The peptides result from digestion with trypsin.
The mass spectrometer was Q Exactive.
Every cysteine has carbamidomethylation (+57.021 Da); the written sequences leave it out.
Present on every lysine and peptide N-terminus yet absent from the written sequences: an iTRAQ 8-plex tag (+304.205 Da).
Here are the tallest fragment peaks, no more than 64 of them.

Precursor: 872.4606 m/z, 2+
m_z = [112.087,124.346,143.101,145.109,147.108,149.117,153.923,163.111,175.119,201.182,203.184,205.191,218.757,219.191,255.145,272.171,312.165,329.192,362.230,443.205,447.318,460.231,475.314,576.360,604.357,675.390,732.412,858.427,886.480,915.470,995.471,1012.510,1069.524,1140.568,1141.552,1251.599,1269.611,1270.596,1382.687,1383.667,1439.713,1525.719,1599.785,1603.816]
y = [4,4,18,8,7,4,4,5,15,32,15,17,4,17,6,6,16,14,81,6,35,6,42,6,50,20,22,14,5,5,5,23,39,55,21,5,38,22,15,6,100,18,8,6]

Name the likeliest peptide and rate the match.
GIEAGPGPMGLMGPR
Match confidence: confident

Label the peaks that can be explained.
  175.119 y1+
  272.171 y2+
  329.192 y3+
  460.231 y4+
  858.427 y8+
  915.470 y9+
  1012.510 y10+
  1069.524 y11+
  1140.568 y12+
  1269.611 y13+
  1382.687 y14+
  362.230 b1+
  475.314 b2+
  604.357 b3+
  675.390 b4+
  732.412 b5+
  886.480 b7+
  255.145 y2-NH3+
  312.165 y3-NH3+
  443.205 y4-NH3+
  995.471 y10-NH3+
  1251.599 y13-H2O+
  447.318 a2+
  576.360 a3+
  112.087 imm R-NH3

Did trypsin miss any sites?
It has none.

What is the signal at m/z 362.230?
The peak at m/z 362.230 comes from b1+, that is, the first residue (G), charge 1+.

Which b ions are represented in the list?
b1, b2, b3, b4, b5 and b7.